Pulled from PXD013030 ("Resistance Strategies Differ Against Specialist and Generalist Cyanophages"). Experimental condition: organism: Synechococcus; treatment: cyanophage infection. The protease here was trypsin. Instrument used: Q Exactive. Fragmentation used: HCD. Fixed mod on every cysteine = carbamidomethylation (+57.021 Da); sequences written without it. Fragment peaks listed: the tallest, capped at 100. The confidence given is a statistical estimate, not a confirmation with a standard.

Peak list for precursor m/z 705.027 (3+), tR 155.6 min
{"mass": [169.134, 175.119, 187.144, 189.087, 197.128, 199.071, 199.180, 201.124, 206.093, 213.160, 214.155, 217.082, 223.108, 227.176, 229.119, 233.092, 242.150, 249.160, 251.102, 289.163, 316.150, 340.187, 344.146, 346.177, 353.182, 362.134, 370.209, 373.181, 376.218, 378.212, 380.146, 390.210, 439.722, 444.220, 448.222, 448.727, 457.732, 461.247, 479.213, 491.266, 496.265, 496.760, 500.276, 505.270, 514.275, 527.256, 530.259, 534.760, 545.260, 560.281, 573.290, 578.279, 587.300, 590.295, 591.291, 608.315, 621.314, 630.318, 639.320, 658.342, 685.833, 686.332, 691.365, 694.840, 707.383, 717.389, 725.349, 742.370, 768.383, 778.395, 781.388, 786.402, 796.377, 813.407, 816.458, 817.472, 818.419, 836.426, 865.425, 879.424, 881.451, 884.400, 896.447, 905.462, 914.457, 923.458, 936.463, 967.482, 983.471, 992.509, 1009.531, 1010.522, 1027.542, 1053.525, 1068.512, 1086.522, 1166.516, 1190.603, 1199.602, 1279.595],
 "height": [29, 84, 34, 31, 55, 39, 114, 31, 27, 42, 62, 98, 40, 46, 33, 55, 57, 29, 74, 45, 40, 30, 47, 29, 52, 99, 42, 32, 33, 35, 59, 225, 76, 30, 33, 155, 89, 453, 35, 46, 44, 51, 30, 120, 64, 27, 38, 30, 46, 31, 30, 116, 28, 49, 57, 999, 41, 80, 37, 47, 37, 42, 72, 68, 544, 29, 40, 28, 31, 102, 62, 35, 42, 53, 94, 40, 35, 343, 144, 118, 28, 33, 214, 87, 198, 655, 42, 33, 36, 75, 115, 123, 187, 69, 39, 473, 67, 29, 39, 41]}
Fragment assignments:
175.119	y1+
289.163	y2+
390.210	y3+
461.247	y4+
608.315	y5+
707.383	y6+
836.426	y7+
923.458	y8+
1086.522	y9+
1199.602	y10+
936.463	y16++
242.150	b2+
370.209	b3+
742.370	b6+
813.407	b7+
914.457	b8+
457.732	b8++
1027.542	b9+
514.275	b9++
1190.603	b10+
639.320	b11++
373.181	y3-NH3+
444.220	y4-NH3+
591.291	y5-NH3+
818.419	y7-H2O+
1068.512	y9-H2O+
534.760	y9-H2O++
353.182	b3-NH3+
725.349	b6-NH3+
796.377	b7-NH3+
896.447	b8-H2O+
448.727	b8-H2O++
1009.531	b9-H2O+
1010.522	b9-NH3+
505.270	b9-H2O++
630.318	b11-H2O++
694.840	b12-H2O++
214.155	a2+
189.087	int. SE-CO
199.071	int. SE-H2O
201.124	int. EV-CO
217.082	int. SE
223.108	int. YS-CO
229.119	int. EV
233.092	int. YS-H2O
251.102	int. YS
316.150	int. SEV
362.134	int. YSE-H2O
380.146	int. YSE
479.213	int. YSEV
Top candidate: QLQKEDATIYSEVFATNR
Estimated confidence: 99%
Modified residues: none | Chemical formula: C92H145N25O32 | Calculated monoisotopic mass: 2112.0487 Da | Intensity explained: 72% | Bond coverage: 14 of 17 | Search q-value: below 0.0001 | Neutral mass: 2112.059 Da | Order taken from the database: Q1-L2, K4-D6